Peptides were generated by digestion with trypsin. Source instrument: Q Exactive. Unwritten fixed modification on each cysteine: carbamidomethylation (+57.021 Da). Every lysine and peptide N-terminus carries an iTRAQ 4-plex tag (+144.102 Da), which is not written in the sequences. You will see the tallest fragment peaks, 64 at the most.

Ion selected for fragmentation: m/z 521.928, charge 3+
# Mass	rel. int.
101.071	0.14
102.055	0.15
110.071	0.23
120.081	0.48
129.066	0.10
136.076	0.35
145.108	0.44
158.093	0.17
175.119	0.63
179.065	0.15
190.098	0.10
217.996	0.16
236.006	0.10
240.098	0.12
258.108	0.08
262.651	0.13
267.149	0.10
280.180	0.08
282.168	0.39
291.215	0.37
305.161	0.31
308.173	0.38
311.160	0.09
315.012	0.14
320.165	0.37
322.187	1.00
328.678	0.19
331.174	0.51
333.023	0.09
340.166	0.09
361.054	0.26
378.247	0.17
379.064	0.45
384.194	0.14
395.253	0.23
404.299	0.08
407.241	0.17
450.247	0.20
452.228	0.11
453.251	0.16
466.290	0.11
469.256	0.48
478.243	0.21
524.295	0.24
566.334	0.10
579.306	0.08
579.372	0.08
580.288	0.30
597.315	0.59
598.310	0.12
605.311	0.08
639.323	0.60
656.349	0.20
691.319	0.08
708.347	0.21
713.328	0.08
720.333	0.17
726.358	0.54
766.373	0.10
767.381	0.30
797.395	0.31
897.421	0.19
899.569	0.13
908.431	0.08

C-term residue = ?
It is arginine (R).

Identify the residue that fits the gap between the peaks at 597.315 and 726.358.
They sit 129.043 apart, and that matches glutamate (E) (residue mass 129.043).

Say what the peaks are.
imm. Q (101.07); imm. E (102.06); imm. H (110.07); imm. F (120.08); whole tag (145.11); y1-NH3 (158.09); y1 (175.12); int EQ-H2O (240.10); int EQ (258.11); b3^2 (262.65); b1 (282.17); y2-NH3 (305.16); b4-H2O^2 (311.16); b4^2 (320.17); y2 (322.19); b5^2 (384.19); b2 (395.25); y3-NH3 (452.23); y3 (469.26); b3 (524.30); y4-H2O (579.31); y4-NH3 (580.29); y4 (597.32); b4 (639.32); y5-H2O (708.35); y5 (726.36); b5 (767.38); y6 (797.40); y7-NH3 (908.43)

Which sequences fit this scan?
#1 HIEDQAEQFFR 0.99

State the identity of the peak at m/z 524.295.
That's b3 at m/z 524.295, in other words the first 3 residues (HIE), charge 1+.

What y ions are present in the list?
y1, y2, y3, y4, y5 and y6.